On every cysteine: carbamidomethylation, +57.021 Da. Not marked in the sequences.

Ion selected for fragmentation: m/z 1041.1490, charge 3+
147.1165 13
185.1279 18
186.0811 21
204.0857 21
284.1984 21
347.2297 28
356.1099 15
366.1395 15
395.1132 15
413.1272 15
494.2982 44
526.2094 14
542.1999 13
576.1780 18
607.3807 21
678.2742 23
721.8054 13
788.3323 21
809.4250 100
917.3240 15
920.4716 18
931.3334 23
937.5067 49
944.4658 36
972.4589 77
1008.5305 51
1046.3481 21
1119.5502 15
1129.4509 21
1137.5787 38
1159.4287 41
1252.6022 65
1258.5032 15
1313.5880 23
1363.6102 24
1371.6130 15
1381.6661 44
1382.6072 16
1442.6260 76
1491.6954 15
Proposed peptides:
1. ALVLDCHYPEDEIGQEDEAQSDIFSIK: high
Molecular formula: C135H205N33O50S
Calculated monoisotopic mass: 3120.4234 Da
Mass error: +0.6 ppm
Bonds covered: 14 of 26
Residues whose order the peaks leave open: A1-L2, L4-Y8, P9-D11, I13-Q15, S21-D22, S25-K27
What each peak is: 347.2297 = y3, 494.2982 = y4, 607.3807 = y5, 809.4250 = y7, 937.5067 = y8, 1008.5305 = y9, 1137.5787 = y10, 1252.6022 = y11, 1381.6661 = y12, 185.1279 = b2, 284.1984 = b3, 972.4589 = b8, 1313.5880 = b11, 1442.6260 = b12, 721.8054 = b12++, 920.4716 = y8-NH3, 1119.5502 = y10-H2O, 1491.6954 = y13-H2O, 944.4658 = a8, 413.1272 = DCH internal, 526.2094 = LDCH internal

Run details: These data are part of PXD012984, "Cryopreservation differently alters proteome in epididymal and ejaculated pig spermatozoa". organism=Sus scrofa domesticus. Sample conditions: material: spermatozoa. Proteolysis: trypsin. Source instrument: TripleTOF 5600.